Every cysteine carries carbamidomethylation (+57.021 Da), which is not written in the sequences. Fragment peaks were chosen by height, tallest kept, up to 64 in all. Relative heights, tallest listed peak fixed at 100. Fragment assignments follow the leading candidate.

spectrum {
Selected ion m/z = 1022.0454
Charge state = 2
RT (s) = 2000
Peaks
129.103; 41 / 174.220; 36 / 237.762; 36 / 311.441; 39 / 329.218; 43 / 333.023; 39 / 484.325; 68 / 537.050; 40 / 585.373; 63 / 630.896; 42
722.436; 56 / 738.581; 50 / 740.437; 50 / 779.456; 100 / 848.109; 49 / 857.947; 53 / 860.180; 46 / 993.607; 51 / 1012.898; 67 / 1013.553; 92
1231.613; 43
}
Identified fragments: 779.456 [y7+] | 1013.553 [precursor-NH3++] | 484.325 [y4+] | 585.373 [y5+] | 722.436 [y6+] | 857.947 [y15++] | 329.218 [b3+]
Call: SKIYEDNSLTIGHTPLVR
Confidence: 90%
Mods: none; Chemical formula: C90H147N25O29; Calculated mass: 2042.0797 Da; Precursor error: -1.7 ppm; Cleavages seen: 5 of 17; Precursor neutral mass: 2042.076 Da

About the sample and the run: Proteins were cut into peptides with trypsin. Instrument: LTQ Orbitrap Elite (fragmentation by HCD).